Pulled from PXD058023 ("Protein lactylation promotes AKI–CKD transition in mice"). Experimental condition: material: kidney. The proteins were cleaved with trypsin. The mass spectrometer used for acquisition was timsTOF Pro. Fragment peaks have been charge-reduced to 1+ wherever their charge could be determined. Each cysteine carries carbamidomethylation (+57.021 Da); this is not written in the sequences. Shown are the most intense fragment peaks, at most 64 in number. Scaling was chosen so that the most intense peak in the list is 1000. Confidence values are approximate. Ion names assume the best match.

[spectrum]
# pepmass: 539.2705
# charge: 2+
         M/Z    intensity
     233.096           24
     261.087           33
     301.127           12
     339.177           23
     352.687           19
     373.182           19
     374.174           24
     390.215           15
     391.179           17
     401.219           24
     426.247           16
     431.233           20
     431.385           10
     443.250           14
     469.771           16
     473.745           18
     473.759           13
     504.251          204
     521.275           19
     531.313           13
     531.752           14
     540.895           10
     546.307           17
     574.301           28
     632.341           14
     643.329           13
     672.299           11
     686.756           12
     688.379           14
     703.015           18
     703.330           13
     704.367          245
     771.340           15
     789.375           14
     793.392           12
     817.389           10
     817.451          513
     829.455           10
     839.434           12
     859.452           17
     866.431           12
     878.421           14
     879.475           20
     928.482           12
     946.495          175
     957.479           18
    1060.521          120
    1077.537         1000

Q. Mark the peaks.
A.
y4	504.251
y5 +K[Lactyl]	704.367
y5++	352.687
y6 +L	817.451
y7 +E	946.495
y7++	473.745
b2 +ME	261.087
b3 +L	374.174
y3-NH3	373.182
y7-H2O	928.482
a2	233.096
parent	1077.537
ELK[Lactyl] internal	443.250

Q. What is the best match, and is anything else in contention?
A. MELK[Lactyl]NQSR, probability 0.90